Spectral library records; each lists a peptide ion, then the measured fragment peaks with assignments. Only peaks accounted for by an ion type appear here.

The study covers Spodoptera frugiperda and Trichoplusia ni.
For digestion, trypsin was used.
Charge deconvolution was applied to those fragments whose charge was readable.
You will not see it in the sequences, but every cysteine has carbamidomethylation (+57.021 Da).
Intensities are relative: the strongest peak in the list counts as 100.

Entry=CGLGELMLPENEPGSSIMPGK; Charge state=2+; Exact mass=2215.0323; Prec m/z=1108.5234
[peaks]
129.10, 10 (y1-H2O);
130.09, 6 (y1-NH3);
147.11, 14 (y1);
186.12, 4 (y2-H2O);
204.13, 12 (y2);
242.11, 5 (internal PGS);
283.18, 5 (y3-H2O);
286.12, 4 (internal MPG);
300.16, 44 (internal LGE);
301.19, 95 (y3);
341.15, 9 (internal PEN);
413.24, 4 (internal LGEL);
432.23, 25 (y4);
442.23, 6 (internal PGSSI);
470.19, 27 (internal PENE);
573.27, 16 (internal PGSSIM);
632.34, 4 (y6);
873.45, 52 (y9);
1002.50, 4 (y10);
1116.54, 3 (y11);
1324.63, 4 (y13-H2O);
1325.62, 5 (y13-NH3);
1342.63, 100 (y13);
1455.72, 13 (y14)
Confidence in the match: 0.99

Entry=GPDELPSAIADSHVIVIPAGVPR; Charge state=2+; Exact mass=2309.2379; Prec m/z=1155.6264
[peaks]
110.07, 2 (immonium H);
127.09, 6 (a2);
155.08, 7 (b2);
167.08, 2 (internal PS-H2O);
175.12, 3 (y1);
185.09, 3 (internal PS);
213.09, 11 (internal PD);
215.14, 2 (internal EL-CO);
226.12, 1 (internal PAG);
238.12, 5 (internal PSA-H2O);
243.13, 2 (internal EL);
245.08, 2 (internal DE);
252.10, 3 (b3-H2O);
255.15, 7 (y2-NH3);
256.13, 9 (internal PSA);
270.11, 28 (b3);
272.17, 14 (y2);
325.19, 3 (internal PAGV);
342.13, 12 (internal PDE);
369.21, 7 (internal LPSA);
371.16, 8 (a4);
381.14, 10 (b4-H2O);
399.15, 25 (b4);
422.24, 1 (internal PAGVP);
428.26, 4 (y4);
440.25, 3 (internal PSAIA);
455.21, 5 (internal PDEL);
484.24, 27 (a5);
494.22, 7 (b5-H2O);
499.30, 2 (y5);
512.24, 11 (b5);
555.28, 8 (internal PSAIAD);
579.32, 2 (y6-NH3);
596.35, 86 (y6);
709.44, 27 (y7);
715.91, 1 (y14++);
739.36, 3 (a8);
749.35, 3 (b8-H2O);
767.35, 5 (b8);
807.98, 1 (y16++);
808.50, 23 (y8);
862.43, 1 (b9-H2O);
921.59, 36 (y9);
1020.66, 20 (y10);
1157.71, 14 (y11);
1244.75, 32 (y12);
1262.60, 1 (a13);
1290.59, 4 (b13);
1359.77, 14 (y13);
1389.66, 8 (b14);
1430.81, 35 (y14);
1502.75, 5 (b15);
1543.89, 17 (y15);
1601.82, 6 (b16);
1614.93, 6 (y16);
1701.97, 8 (y17);
1714.90, 6 (b17);
1781.01, 7 (y18-H2O);
1799.02, 100 (y18);
1912.10, 6 (y19);
2310.25, 9 (precursor)
Confidence in the match: 0.99

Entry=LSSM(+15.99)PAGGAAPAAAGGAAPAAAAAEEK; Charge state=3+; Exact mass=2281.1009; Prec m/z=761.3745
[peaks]
147.12, 5 (y1);
200.10, 3 (internal GAA);
201.13, 3 (b2);
235.07, 2 (internal SM(+15.99));
240.13, 40 (internal AAP);
258.15, 5 (y2-H2O);
270.14, 5 (b3-H2O);
276.16, 8 (y2);
285.16, 4 (internal AAAA);
311.17, 24 (internal AAPA);
330.13, 3 (internal AEE);
368.19, 5 (internal PAAAG);
382.21, 16 (internal PAAAA);
387.19, 5 (y3-H2O);
405.20, 4 (y3);
417.18, 7 (b4-H2O);
435.19, 10 (b4);
453.25, 13 (internal PAAAAA);
476.24, 15 (y4);
547.27, 15 (y5);
603.28, 2 (b6);
618.31, 13 (y6);
642.30, 3 (b7-H2O);
660.30, 2 (b7);
689.35, 16 (y7);
770.36, 3 (b9-H2O);
788.36, 17 (b9);
795.40, 5 (b10-CH4SO);
839.43, 3 (y9-H2O);
841.39, 12 (b10-H2O);
857.44, 100 (y9);
859.40, 63 (b10);
928.47, 22 (y10);
956.45, 29 (b11);
999.50, 6 (y11);
1027.49, 43 (b12);
1056.53, 10 (y12);
1080.52, 3 (b13-H2O);
1098.53, 34 (b13);
1113.55, 19 (y13);
1169.56, 11 (b14);
1184.59, 6 (y14);
1226.59, 8 (b15)
Confidence in the match: 0.99

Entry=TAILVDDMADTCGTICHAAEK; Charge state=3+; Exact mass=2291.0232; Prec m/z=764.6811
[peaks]
110.07, 15 (immonium H);
129.10, 17 (y1-H2O);
130.09, 12 (y1-NH3);
133.04, 6 (immonium C(cam));
145.10, 61 (a2);
147.11, 27 (y1);
157.13, 7 (internal AI-CO);
173.09, 100 (b2);
185.13, 8 (internal AI);
185.17, 22 (internal LV-CO);
187.14, 4 (internal TI-CO);
199.18, 30 (internal IL-CO);
213.16, 12 (internal LV);
215.10, 4 (internal VD);
215.14, 6 (internal TI);
217.08, 5 (internal DT);
219.08, 9 (internal DM-CO);
227.18, 24 (internal IL);
231.06, 9 (internal DD);
247.07, 7 (internal DM);
258.15, 16 (y2-H2O);
268.17, 7 (b3-H2O);
276.16, 8 (y2);
286.18, 80 (b3);
318.11, 11 (internal DMA);
328.19, 5 (internal LVD);
330.13, 31 (internal VDD);
347.19, 19 (y3);
358.17, 4 (y6++);
362.10, 22 (internal DDM);
369.13, 4 (internal CHA);
371.26, 5 (a4);
375.17, 4 (internal TIC);
399.26, 15 (b4);
418.23, 36 (y4);
433.14, 16 (internal DDMA);
443.21, 12 (internal LVDD);
555.29, 19 (y5);
697.31, 4 (y6-H2O);
715.32, 44 (y6);
828.41, 17 (y7);
897.86, 9 (y16++);
929.46, 11 (y8);
986.47, 35 (y9);
1146.50, 38 (y10);
1229.54, 6 (y11-H2O);
1247.55, 40 (y11);
1344.57, 11 (y12-H2O);
1362.58, 39 (y12);
1415.62, 5 (y13-H2O);
1433.62, 23 (y13);
1564.66, 8 (y14);
1679.70, 10 (y15);
1893.77, 9 (y17)
Confidence in the match: 0.99

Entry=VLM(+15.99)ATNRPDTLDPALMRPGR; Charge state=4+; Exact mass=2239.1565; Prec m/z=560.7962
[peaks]
141.10, 2 (internal PA-CO);
157.13, 2 (internal AL-CO);
169.10, 3 (internal PA);
175.12, 3 (y1);
185.13, 2 (internal AL);
185.16, 16 (a2);
197.13, 2 (internal TL-H2O);
213.16, 5 (b2);
215.14, 2 (internal TL);
329.19, 3 (y3);
433.21, 2 (internal LM(+15.99)AT);
599.31, 2 (y5-NH3);
712.39, 2 (y6-NH3);
729.42, 1 (y6);
783.43, 2 (y7-NH3);
880.48, 6 (y8-NH3);
897.51, 100 (y8);
1226.67, 4 (y11);
1438.75, 4 (y13);
1708.90, 2 (y15);
1809.94, 5 (y16);
1862.96, 1 (y17-H2O);
1880.97, 16 (y17);
1964.01, 21 (y18-CH4SO);
2028.01, 9 (y18);
2077.10, 7 (y19-CH4SO)
Confidence in the match: 0.99

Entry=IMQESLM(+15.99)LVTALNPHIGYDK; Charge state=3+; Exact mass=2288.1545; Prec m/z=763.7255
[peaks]
110.07, 15 (immonium H);
129.10, 24 (y1-H2O);
130.09, 20 (y1-NH3);
136.08, 25 (immonium Y);
147.11, 25 (y1);
217.14, 84 (a2);
245.13, 20 (b2);
330.15, 5 (internal SLM(+15.99)-H2O);
348.16, 20 (internal SLM(+15.99));
360.19, 12 (internal M(+15.99)LV);
373.19, 10 (b3);
389.15, 6 (internal MQE);
461.24, 16 (internal SLM(+15.99)L);
482.23, 31 (y4);
595.31, 31 (y5);
683.32, 13 (internal PHIGYD);
732.37, 36 (y6);
829.42, 100 (y7);
849.38, 12 (b7);
943.46, 27 (y8);
1056.55, 24 (y9);
1127.58, 24 (y10);
1210.61, 11 (y11-H2O);
1228.63, 79 (y11);
1327.70, 24 (y12);
1440.80, 10 (y13)
Confidence in the match: 0.95